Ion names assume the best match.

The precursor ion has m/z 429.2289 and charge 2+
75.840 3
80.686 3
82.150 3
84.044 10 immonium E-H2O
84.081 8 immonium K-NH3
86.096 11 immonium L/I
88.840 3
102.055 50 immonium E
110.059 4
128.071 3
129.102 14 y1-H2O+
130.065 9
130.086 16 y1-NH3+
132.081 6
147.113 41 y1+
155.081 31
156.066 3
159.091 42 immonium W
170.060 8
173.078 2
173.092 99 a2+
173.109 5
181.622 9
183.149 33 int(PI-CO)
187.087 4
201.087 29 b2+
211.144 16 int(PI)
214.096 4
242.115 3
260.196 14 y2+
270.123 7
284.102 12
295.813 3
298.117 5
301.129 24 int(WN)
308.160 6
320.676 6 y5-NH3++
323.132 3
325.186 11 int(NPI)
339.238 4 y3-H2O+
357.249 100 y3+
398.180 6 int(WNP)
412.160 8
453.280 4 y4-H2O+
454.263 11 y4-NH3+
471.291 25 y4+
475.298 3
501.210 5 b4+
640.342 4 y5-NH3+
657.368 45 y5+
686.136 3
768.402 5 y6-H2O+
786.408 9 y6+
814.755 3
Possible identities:
1. AEWNPIK | firm, 99%
Chemical formula: C40H60N10O11
Measured neutral mass: 856.443 Da

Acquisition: The specimen is from Arabidopsis thaliana. Sample details: genotype: DCS3 overexpression (HA tag); treatment: immunoprecipitation bait DCS3 (HA tag). The peptides result from digestion with trypsin. Fragmentation: HCD; instrument: Orbitrap Fusion.